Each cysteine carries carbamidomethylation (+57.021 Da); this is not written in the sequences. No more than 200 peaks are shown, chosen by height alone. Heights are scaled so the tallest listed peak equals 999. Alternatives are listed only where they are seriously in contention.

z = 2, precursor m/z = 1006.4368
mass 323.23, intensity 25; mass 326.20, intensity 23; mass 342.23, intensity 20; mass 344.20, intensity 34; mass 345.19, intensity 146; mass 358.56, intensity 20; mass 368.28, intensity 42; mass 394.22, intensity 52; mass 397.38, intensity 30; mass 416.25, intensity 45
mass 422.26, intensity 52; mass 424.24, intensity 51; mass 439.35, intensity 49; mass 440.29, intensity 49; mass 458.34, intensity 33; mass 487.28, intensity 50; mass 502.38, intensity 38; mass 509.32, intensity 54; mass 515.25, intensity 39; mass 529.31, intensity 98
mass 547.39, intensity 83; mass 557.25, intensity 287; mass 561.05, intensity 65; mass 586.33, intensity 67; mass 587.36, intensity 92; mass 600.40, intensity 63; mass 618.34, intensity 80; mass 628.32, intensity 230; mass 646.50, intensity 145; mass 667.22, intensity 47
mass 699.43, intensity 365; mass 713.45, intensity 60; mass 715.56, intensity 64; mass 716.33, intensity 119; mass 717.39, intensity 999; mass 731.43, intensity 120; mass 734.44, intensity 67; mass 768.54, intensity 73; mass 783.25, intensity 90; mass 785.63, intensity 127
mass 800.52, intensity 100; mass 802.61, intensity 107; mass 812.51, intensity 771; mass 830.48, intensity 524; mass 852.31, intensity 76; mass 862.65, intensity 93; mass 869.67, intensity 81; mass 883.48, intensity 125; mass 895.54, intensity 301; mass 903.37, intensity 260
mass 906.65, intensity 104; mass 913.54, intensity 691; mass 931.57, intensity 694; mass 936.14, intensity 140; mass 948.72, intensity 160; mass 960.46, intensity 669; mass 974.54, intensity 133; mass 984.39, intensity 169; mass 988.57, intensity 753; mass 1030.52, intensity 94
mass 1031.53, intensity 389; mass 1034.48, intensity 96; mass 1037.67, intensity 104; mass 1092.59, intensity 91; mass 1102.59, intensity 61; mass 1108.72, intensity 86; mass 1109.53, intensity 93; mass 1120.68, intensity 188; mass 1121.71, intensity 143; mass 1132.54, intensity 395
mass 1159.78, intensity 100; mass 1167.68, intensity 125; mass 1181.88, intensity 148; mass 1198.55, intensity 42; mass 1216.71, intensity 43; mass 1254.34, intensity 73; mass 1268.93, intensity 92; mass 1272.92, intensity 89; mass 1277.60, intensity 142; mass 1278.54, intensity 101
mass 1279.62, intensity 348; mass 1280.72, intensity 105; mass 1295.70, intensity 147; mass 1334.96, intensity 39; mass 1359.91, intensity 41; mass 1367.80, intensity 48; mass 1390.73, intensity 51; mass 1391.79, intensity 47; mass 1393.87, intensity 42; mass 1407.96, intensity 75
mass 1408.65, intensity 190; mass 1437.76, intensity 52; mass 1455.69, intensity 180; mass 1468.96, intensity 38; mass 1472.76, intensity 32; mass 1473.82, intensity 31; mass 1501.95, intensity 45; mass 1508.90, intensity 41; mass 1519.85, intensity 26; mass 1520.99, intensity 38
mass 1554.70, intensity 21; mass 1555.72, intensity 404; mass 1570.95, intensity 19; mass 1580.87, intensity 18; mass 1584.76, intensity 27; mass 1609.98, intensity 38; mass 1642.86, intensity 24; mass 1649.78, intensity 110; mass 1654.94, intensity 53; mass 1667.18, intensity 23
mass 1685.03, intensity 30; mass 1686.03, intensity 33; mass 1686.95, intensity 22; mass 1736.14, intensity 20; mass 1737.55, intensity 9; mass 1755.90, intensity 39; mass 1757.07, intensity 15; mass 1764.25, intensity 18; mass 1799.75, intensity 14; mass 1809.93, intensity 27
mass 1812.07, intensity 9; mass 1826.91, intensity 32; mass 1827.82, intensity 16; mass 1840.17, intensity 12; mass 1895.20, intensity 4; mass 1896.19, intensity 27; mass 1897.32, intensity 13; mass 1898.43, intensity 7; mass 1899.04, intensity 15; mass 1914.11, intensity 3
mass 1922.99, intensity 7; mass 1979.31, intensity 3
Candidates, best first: {"QGATVFEFTAGWCPDCR[+10.0083]": "confident"}
Chemical formula: C81[13C]6H124N20[15N]4O27S2
Mass error: -0.1 ppm
Matched intensity: 38%
Backbone bonds with an ion: 13 of 16
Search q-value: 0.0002
Taxon: Staphylococcus aureus
Neutral mass: 2010.859 Da
Stretches of unproven order: Q1-G2, T4-V5, P14-D15
Labelled peaks:
| m/z | ion |
|---|---|
| 345.19 | y2 |
| 439.35 | b5-H2O |
| 440.29 | b5-NH3 |
| 557.25 | y4 |
| 586.33 | b6-H2O |
| 587.36 | b6-NH3 |
| 715.56 | b7-H2O |
| 716.33 | b7-NH3 |
| 717.39 | y5 |
| 869.67 | y14-H2O^2+ |
| 903.37 | y6 |
| 960.46 | y7 |
| 1031.53 | y8 |
| 1034.48 | b10-H2O |
| 1092.59 | b11-NH3 |
| 1109.53 | b11 |
| 1132.54 | y9 |
| 1277.60 | b12-H2O |
| 1278.54 | b12-H2O isotope |
| 1279.62 | y10 |
| 1280.72 | y10 isotope |
| 1295.70 | b12 |
| 1390.73 | y11-H2O |
| 1391.79 | y11-H2O isotope |
| 1408.65 | y11 |
| 1437.76 | b13-H2O |
| 1455.69 | b13 |
| 1555.72 | y12 |
| 1649.78 | b15-H2O |
| 1755.90 | y14 |
| 1757.07 | y14 isotope |
| 1826.91 | y15 |
| 1827.82 | b16 |

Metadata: Biological source: Staphylococcus aureus subsp. aureus str. Newman. Recorded for this sample: strain: Newman; material: cells; medium: chemically defined medium without methionine; treatment: methionine addition after methionine deprivation; dose: 10 mM methionine. Peptides were generated by digestion with trypsin. Fragment tolerance: 0.5 m/z.